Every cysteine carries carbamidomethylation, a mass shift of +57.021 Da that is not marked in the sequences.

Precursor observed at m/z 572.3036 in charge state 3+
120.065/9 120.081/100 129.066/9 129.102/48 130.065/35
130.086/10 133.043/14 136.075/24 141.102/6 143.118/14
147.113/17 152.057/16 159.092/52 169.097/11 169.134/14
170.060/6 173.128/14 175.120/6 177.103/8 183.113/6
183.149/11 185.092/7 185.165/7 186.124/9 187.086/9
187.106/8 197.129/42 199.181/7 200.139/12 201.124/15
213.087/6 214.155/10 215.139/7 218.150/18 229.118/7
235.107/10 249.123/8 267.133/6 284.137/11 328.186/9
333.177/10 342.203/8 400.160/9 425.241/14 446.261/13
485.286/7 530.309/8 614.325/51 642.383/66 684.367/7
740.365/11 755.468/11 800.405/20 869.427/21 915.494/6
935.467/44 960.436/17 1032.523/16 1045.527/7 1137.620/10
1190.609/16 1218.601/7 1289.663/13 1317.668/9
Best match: RNTLEWCLPVIDAK
Match probability: 0.99
Other candidates: none close
Elemental formula: C76H123N21O22S | Calculated monoisotopic mass: 1713.8872 Da | Intensity explained: 40% | Bond coverage: 9 of 13 | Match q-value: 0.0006 | Protein: Coatomer subunit delta (Arcn1, Q5XJY5) | Taxon: Mus musculus | Measured neutral mass: 1713.889 Da
Ion assignments:
147.113	y1 +K
218.150	y2 +A
333.177	y3 +D
446.261	y4 +I
642.383	y6 +PV
755.468	y7 +L
915.494	y8 +C
485.286	b4
614.325	b5 +E
800.405	b6 +W
960.436	b7 +C
129.102	y1-H2O
130.086	y1-NH3
200.139	y2-H2O
201.124	y2-NH3
328.186	internal VID
425.241	internal PVID
133.043	immonium C(cam)
159.092	immonium W

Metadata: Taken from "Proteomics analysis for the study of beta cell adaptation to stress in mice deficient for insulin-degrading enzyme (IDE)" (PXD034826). The sample analysed here came from Mus musculus. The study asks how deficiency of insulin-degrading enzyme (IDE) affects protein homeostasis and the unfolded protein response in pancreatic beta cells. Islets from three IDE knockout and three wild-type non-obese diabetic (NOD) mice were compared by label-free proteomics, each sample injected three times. Protein digestion was performed with trypsin. MS instrument: timsTOF. Where isotope peaks gave a fragment's charge, it was converted to its singly charged m/z.